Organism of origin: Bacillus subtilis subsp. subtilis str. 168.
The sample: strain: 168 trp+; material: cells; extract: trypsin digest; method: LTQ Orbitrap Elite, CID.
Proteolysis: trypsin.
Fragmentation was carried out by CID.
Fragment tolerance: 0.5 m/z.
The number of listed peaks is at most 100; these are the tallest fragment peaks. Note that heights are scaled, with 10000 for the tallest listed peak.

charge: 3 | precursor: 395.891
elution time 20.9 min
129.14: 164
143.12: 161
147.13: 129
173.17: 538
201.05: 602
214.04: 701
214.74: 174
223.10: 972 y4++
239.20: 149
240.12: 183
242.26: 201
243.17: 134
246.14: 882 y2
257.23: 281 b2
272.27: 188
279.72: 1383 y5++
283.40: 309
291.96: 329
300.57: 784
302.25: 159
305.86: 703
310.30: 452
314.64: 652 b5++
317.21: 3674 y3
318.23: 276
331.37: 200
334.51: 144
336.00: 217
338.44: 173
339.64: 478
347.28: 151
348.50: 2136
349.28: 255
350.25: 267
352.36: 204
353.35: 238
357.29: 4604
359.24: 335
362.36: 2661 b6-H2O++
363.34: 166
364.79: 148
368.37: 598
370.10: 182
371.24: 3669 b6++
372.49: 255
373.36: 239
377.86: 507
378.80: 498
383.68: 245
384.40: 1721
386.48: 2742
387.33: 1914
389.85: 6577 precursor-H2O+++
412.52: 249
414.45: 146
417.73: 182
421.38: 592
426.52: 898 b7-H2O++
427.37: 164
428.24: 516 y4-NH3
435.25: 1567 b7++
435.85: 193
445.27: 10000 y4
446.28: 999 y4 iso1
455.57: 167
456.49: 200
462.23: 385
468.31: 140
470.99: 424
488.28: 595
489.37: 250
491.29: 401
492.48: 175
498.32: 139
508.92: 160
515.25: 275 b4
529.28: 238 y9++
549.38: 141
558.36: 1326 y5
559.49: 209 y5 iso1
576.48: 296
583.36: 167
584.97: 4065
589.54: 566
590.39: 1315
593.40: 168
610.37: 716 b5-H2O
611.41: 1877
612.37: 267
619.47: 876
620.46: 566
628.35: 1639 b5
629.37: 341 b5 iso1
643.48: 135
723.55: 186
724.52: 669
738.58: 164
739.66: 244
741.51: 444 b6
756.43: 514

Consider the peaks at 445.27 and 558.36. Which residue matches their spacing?
The spacing of 113.09 matches leucine or isoleucine (L/I), whose residue mass is 113.08.

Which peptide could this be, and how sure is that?
QKEEIIQAAR
Confidence: 99%
Close rivals: none

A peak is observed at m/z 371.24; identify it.
Peak at m/z 371.24, assigned b6++: the first 6 residues (QKEEII), charge 2+.

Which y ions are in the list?
y2, y3, y4, y5 and y9.

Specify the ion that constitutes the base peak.
The annotation at m/z 445.27 is y4, which stands for the last 4 residues (QAAR), charge 1+.